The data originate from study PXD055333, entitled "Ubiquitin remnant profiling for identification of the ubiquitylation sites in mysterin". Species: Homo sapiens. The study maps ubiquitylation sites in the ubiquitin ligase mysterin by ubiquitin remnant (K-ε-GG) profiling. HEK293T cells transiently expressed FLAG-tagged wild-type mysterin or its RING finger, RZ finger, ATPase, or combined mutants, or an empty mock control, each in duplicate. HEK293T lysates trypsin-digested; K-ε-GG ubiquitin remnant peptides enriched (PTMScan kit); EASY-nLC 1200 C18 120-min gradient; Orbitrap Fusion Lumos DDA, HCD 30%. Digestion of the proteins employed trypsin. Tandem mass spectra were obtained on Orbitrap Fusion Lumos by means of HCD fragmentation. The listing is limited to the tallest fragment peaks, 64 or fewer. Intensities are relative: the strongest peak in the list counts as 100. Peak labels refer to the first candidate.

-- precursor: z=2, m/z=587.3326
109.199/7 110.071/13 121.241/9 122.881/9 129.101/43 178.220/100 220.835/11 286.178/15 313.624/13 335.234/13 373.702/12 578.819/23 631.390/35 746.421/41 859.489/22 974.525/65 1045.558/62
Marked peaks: prec-NH3++ at 578.819, y4 at 631.390, y5 at 746.421, y6 at 859.489, y7 at 974.525, y8 at 1045.558
Possible identities:
  KADIDLTK[GG]R: 0.99
Error: -0.6 ppm
Share of listed intensity explained: 50%
Bonds covered: 5 of 8
Source protein: Small ribosomal subunit protein uS13 (RPS18, P62269)
Residues: 47-55
Measured neutral mass: 1172.651 Da
Residues the ladder does not order: L6-R9